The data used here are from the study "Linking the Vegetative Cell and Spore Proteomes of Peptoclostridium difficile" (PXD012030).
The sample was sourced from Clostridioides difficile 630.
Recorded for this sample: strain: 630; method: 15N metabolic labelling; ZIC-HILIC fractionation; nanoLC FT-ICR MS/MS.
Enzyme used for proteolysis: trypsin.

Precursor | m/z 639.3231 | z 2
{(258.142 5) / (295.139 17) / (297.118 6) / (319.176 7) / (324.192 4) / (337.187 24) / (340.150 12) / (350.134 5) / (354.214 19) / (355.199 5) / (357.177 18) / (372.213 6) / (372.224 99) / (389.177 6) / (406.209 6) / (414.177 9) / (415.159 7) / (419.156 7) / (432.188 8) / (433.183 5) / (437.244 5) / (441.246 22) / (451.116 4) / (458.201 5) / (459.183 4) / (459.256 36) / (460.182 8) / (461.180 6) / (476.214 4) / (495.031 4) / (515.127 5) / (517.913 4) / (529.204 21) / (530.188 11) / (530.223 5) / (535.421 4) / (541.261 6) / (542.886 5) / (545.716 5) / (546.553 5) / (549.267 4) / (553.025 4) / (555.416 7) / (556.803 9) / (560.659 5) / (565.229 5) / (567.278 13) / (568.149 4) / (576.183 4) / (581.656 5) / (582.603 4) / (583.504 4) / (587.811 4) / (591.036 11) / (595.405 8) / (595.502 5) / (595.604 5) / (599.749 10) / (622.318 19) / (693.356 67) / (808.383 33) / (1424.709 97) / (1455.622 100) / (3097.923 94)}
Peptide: EVLQDAYSPQK [near certain, 98%]
PTMs: none; Bonds covered: 5 of 10; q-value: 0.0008; From protein: Spore coat protein (sipL, Q181G7); Position in protein: 293-303; Species: Clostridioides difficile; Observed mass: 1276.632 Da; Order not fixed by the main ion series: E1-Q4, P9-K11
Annotated peaks: [(372.224, "y3"), (459.256, "y4"), (622.318, "y5"), (693.356, "y6"), (808.383, "y7"), (258.142, "y2-NH3"), (354.214, "y3-H2O"), (355.199, "y3-NH3"), (441.246, "y4-H2O"), (324.192, "b3-H2O"), (567.278, "b5-H2O"), (350.134, "int DAY"), (357.177, "int LQD"), (476.214, "int YSPQ")]